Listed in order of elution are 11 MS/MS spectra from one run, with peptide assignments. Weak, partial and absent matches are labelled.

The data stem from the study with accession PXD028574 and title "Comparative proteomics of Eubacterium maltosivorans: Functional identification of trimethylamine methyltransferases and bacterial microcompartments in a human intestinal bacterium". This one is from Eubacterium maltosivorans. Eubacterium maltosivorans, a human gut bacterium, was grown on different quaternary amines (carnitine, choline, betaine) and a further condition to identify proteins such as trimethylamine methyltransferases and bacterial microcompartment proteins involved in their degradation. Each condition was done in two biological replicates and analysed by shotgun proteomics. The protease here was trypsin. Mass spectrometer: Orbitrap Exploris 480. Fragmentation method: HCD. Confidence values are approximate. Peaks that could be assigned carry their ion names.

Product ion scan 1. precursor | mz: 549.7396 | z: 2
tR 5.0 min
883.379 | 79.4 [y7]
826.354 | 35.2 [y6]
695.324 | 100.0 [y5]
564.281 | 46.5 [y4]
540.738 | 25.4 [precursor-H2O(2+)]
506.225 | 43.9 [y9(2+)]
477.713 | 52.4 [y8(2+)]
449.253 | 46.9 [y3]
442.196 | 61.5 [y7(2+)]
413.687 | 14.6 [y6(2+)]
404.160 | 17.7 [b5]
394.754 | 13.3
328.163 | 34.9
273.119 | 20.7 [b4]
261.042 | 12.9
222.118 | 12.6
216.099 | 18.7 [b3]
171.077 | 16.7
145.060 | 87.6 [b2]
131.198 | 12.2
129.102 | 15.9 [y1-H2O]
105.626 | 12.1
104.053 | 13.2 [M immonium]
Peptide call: SGAGMMDC(pam)KK
Est. probability: 75%

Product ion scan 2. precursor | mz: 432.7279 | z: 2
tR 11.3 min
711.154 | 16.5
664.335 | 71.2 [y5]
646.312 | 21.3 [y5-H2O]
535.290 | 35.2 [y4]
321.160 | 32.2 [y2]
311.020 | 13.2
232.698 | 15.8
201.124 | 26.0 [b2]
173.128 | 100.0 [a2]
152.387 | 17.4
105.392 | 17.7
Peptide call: SLETLC(pam)K
Est. probability: 75%

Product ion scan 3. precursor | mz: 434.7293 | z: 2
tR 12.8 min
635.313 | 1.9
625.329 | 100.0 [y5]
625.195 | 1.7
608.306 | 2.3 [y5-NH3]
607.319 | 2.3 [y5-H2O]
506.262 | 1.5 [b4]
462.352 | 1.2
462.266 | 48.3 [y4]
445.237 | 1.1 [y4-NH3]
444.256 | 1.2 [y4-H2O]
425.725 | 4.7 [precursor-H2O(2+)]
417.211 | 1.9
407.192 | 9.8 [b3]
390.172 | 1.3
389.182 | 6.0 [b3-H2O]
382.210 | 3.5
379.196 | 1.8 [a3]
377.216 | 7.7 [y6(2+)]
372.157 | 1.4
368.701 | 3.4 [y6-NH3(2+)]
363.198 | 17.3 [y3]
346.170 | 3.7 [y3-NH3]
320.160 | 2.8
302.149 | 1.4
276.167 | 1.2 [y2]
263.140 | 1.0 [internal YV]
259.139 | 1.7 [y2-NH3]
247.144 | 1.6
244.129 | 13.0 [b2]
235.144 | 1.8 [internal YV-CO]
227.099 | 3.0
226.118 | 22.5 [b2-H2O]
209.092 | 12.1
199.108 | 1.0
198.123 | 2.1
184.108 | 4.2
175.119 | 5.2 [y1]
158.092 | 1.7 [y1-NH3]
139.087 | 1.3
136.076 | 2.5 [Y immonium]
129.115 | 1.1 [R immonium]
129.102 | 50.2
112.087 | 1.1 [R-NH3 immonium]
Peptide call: DKYVSTR
Est. probability: 99%
Backbone bonds with an ion: 6 of 6; Species: Eubacterium maltosivorans; Specificity: one end was not made by the enzyme

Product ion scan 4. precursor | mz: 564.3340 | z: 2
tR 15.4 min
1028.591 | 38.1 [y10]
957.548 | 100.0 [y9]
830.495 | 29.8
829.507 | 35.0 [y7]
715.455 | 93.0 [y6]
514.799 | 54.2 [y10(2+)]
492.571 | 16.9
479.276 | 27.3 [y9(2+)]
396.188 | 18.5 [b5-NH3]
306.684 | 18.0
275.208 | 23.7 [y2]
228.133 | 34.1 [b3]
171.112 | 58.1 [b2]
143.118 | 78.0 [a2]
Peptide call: VAGANPMVLKK
Est. probability: 99%
Backbone bonds with an ion: 6 of 10; Species: Eubacterium maltosivorans; Specificity: one end was not made by the enzyme

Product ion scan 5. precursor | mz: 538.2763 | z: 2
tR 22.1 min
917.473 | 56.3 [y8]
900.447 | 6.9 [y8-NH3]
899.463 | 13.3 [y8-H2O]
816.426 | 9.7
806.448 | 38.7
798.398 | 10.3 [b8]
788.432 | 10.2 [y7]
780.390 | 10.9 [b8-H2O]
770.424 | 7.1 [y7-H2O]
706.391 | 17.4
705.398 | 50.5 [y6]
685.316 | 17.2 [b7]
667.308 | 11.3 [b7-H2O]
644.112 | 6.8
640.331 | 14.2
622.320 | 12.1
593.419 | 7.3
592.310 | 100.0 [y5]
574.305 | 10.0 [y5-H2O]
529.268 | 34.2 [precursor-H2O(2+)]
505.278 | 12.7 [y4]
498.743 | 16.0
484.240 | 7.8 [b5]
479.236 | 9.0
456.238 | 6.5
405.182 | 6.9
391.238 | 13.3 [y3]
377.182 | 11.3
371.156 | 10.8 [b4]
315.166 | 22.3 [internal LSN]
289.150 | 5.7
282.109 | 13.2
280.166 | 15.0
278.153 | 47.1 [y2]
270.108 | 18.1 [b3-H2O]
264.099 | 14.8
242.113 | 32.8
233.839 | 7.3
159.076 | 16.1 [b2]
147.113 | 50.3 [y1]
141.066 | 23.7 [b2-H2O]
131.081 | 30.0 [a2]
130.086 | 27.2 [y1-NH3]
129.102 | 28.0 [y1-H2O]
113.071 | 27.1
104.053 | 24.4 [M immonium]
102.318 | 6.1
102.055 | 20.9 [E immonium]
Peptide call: GTET(-h2o)LSNLMK
Est. probability: 55%
Alternatives: GTE(-h2o)TLSNLMK, 35%
The fragments leave the site open.
Species: Eubacterium maltosivorans

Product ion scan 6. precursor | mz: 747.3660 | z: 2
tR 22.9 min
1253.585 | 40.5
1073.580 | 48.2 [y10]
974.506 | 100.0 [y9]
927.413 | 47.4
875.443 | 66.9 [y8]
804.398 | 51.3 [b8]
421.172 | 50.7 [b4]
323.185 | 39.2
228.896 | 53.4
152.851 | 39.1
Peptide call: SFDAVVANPPYSAR
Est. probability: 85%
Backbone bonds with an ion: 4 of 13; Species: Eubacterium maltosivorans

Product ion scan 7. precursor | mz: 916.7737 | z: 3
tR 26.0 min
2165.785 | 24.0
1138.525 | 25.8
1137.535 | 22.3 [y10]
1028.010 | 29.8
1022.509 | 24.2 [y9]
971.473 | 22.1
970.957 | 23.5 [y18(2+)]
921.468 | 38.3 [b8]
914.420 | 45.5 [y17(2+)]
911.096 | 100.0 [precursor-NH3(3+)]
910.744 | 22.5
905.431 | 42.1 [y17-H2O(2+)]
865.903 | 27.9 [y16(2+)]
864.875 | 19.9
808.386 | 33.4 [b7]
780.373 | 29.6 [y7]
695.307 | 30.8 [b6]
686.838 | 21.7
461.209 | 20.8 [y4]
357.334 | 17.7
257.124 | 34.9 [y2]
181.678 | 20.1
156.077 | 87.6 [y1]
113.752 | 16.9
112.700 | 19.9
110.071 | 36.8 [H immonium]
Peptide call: ELDEAHILPHGGDQVN(deam)NKGVYGFTH
Est. probability: 85%
Backbone bonds with an ion: 10 of 24; Species: Eubacterium maltosivorans

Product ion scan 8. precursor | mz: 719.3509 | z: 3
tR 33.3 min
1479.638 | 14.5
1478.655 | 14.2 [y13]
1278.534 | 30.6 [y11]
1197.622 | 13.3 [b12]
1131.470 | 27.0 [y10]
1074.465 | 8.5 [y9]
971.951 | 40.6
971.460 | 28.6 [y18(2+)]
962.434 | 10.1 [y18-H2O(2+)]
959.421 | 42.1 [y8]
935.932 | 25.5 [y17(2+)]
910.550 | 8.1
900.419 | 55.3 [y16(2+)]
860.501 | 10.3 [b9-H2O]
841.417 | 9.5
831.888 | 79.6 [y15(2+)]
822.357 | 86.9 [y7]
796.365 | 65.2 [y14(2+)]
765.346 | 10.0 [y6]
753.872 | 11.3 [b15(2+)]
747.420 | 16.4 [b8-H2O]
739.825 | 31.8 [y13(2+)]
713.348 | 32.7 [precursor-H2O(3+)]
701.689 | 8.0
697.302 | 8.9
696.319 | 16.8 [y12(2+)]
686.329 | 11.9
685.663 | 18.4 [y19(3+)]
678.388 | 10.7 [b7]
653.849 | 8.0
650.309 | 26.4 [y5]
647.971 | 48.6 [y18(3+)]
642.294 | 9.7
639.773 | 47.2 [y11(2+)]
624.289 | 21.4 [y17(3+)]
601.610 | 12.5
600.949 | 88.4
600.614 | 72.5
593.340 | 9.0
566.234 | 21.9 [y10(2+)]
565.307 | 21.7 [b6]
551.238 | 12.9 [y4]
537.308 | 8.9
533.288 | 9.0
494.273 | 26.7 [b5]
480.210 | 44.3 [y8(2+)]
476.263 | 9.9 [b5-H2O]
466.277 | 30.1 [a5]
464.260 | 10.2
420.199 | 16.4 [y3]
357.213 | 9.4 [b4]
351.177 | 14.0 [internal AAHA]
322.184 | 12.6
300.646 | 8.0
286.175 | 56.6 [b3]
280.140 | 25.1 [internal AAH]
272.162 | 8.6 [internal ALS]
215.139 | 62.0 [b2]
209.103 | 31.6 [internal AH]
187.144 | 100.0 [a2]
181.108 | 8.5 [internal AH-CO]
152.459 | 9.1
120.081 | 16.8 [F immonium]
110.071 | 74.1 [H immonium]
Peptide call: TLAAHALSIFGDHGDVMAC(pam)R
Est. probability: 70%

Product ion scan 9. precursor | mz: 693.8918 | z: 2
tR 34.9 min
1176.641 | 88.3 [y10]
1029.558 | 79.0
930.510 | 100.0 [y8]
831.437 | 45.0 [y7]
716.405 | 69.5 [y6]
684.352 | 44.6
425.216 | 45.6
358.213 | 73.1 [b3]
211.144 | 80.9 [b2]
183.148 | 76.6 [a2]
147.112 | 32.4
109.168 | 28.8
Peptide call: PLFVVDGENIKR
Est. probability: 90%
Backbone bonds with an ion: 5 of 11; Species: Eubacterium maltosivorans; Specificity: one end was not made by the enzyme

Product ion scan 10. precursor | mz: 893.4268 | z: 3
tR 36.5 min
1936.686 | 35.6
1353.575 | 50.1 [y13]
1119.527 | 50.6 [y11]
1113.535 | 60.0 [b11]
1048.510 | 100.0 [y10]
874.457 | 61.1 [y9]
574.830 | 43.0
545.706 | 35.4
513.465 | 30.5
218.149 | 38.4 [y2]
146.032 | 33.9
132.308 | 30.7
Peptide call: EIKGELADADAVLCMAC(pam)GDGVQTVAK
Est. probability: 40%

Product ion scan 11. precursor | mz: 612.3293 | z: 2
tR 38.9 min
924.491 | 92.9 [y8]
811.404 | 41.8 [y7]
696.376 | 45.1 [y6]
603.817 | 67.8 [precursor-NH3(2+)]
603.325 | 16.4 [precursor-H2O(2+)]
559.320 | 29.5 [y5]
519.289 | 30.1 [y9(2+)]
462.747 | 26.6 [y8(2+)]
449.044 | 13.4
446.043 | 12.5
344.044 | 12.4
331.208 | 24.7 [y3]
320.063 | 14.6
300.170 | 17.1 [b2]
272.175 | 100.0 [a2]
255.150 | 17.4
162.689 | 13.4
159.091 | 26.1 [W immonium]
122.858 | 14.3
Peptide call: WILDHVEGVR
Est. probability: 99%
Backbone bonds with an ion: 6 of 9; Species: Eubacterium maltosivorans; Specificity: one end was not made by the enzyme